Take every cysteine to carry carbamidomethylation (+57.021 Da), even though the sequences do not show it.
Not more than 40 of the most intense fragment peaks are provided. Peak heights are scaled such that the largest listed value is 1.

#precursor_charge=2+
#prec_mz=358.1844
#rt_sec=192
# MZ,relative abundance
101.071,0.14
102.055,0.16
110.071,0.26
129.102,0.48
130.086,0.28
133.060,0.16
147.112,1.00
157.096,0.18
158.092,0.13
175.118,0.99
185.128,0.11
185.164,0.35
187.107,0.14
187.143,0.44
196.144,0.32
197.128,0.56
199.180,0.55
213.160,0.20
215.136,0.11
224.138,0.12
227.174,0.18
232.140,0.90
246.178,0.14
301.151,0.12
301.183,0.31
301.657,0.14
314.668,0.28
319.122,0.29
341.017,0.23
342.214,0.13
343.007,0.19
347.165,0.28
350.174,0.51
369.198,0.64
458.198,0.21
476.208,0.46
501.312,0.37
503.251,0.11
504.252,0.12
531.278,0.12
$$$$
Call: SPTEPGK [95%]
Chemical formula: C30H50N8O12 | Monoisotopic mass: 714.3548 Da | Precursor error: -0.8 ppm | Explained intensity: 24% | Bonds covered: 4 of 6 | Specificity: one end was not made by the enzyme
Peak labels: 102.055: Imm-E, 129.102: y1-18, 130.086: y1-17, 147.112: y1, 157.096: a2, 187.107: y2-17, 301.183: y3, 314.668: y6^2, 531.278: y5

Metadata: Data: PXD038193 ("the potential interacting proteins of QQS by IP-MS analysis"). This sample is of Arabidopsis thaliana origin. Protease: trypsin. Instrument and fragmentation method: LTQ, HCD.